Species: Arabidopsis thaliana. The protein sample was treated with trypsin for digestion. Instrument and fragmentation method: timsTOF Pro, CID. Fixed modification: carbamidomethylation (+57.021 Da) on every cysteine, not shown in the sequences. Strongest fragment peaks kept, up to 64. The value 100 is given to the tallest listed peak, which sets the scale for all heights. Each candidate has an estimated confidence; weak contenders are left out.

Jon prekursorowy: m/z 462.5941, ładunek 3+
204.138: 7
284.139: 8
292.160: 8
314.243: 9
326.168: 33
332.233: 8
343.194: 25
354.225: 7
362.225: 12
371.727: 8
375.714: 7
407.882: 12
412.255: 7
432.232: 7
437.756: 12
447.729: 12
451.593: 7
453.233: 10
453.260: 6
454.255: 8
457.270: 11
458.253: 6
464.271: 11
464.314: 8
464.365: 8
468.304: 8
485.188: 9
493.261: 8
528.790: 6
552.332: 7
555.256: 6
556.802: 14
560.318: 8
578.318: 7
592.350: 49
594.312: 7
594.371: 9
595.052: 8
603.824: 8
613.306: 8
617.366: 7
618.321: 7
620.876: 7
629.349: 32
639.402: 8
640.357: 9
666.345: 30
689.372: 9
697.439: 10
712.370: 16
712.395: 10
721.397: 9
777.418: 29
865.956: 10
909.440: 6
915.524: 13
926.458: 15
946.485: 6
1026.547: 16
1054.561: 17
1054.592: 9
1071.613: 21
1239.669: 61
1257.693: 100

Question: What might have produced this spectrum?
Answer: KWRPPEPYKGK 0.99

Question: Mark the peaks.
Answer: y2 at 204.138 | y3 at 332.233 | y8(2+) at 458.253 | y5 at 592.350 | y10(2+) at 629.349 | y6 at 721.397 | b6-NH3 at 777.418 | b8 at 1054.561 | y9-NH3 at 1054.592 | y9 at 1071.613 | b10 at 1239.669 | y10 at 1257.693

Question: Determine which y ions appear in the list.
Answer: y2, y3, y5, y6, y8, y9 and y10.

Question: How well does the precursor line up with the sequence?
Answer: m/z (calc) = 462.5945; error = -0.8 ppm.

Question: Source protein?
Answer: Large ribosomal subunit protein uL6c (RPL6, O23049), residues 193 to 203 (shared; other genes: 1).

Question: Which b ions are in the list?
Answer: b8 and b10.